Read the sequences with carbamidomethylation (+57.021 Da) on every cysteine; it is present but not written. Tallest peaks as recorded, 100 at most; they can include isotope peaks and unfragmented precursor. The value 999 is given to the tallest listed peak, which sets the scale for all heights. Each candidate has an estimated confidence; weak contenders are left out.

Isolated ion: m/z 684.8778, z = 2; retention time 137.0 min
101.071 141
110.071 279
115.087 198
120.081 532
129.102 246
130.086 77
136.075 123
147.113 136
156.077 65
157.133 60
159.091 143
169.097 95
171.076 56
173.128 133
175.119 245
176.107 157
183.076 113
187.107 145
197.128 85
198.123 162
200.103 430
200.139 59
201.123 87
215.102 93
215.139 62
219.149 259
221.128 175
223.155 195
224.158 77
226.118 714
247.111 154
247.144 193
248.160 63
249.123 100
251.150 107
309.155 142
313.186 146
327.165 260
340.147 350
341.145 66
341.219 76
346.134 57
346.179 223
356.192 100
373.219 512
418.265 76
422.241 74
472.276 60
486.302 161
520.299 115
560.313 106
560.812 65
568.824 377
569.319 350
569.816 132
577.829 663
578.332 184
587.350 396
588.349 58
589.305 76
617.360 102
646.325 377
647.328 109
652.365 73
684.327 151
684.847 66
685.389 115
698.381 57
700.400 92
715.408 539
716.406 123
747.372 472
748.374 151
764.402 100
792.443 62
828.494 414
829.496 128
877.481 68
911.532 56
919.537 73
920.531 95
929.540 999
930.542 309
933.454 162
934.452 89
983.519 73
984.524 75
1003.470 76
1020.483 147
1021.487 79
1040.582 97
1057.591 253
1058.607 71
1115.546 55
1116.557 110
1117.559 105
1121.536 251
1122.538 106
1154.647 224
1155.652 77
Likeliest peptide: VDPQTLQTLPTR, probability 99%
Mods: none | Formula: C59H101N17O20 | Theoretical neutral mass: 1367.7409 Da | Mass error: +0.1 ppm | Cleavages seen: 9 of 11 | Protein: Protein dpy-30 homolog (dpy30, B8JMZ3) | Residues: 50-61 | Species: Danio rerio | Observed mass: 1367.741 Da
Explained peaks: 929.540 [y8+], 577.829 [y10++], 715.408 [y6+], 373.219 [y3+], 828.494 [y7+], 587.350 [y5+], 568.824 [y10-H2O++], 930.542 [y8+ M+1], 327.165 [internal PQT], 1057.591 [y9+], 175.119 [y1+], 1154.647 [y10+], 578.332 [y10++ M+1], 486.302 [y4+], 187.107 [a2+], 309.155 [internal PQT-H2O], 101.071 [immonium Q], 829.496 [y7+ M+1], 716.406 [y6+ M+1], 520.299 [y9-H2O++], 356.192 [y3-NH3+], 215.102 [b2+], 1155.652 [y10+ M+1], 341.145 [internal DPQ], 588.349 [y5+ M+1], 698.381 [y6-NH3+], 911.532 [y8-H2O+]

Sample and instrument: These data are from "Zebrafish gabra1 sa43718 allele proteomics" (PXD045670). The sample analysed here came from Danio rerio. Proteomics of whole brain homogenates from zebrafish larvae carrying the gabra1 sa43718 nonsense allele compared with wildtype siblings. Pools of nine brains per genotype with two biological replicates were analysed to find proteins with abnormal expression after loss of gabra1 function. Sample conditions: material: whole brain homogenate. Protease: trypsin. Measurements were performed with Q Exactive as the instrument.